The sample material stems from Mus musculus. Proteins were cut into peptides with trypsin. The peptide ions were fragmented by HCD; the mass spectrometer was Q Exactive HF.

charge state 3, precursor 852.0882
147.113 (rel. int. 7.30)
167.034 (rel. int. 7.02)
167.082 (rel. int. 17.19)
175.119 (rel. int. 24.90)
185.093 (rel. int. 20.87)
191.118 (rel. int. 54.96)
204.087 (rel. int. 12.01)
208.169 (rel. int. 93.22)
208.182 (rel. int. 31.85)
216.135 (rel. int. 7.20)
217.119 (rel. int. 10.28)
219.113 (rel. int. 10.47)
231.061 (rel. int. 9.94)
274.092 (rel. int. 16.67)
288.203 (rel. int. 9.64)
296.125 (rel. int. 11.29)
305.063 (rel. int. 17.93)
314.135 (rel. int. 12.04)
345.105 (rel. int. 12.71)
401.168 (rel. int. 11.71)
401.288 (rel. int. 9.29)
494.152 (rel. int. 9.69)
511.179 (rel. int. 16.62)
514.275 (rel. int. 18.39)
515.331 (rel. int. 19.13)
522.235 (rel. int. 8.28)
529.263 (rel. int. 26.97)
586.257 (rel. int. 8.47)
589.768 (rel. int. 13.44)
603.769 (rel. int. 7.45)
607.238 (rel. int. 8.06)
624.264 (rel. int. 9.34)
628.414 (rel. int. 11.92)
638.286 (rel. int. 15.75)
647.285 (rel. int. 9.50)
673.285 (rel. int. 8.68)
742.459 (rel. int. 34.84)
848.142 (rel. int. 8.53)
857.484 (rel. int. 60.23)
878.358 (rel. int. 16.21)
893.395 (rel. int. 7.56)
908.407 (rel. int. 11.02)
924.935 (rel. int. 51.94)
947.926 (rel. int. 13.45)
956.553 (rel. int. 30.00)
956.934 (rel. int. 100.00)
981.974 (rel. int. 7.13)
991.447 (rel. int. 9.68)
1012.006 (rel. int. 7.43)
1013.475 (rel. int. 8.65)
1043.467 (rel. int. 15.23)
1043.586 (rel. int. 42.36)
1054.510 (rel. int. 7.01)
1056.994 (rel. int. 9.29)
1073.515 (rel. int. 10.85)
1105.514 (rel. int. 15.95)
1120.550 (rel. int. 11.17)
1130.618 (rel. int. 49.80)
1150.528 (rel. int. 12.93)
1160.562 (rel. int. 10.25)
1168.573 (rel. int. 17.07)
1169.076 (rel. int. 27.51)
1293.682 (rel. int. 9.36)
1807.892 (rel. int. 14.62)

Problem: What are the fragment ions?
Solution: y1 (175.119); y2 (288.203); y3 (401.288); y4 (515.331); y5 (628.414); y6 (742.459); y7 (857.484); y8 (956.553); y9 (1043.586); y10 (1130.618); y11 (1293.682); y16 (1807.892); y18²⁺ (1012.006); y21²⁺ (1168.573); b2 (219.113); b10-NH3 (1043.467); b10-NH3²⁺ (522.235); a2 (191.118); internal PSE-H2O (296.125); internal PSE (314.135); internal PSES (401.168); internal PSESK (529.263); y21²⁺ isotope (1169.076)

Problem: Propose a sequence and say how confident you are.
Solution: {"AFPSESKPSESNYSSVDNLNLLR": "99%"}

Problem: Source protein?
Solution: Secretogranin-3 (Scg3, P47867), residues 60 to 82.

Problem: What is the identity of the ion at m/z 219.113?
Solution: m/z 219.113 = b2; the first 2 residues (AF), charge 1+.

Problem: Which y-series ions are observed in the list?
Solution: y1, y2, y3, y4, y5, y6, y7, y8, y9, y10, y11, y16, y18 and y21.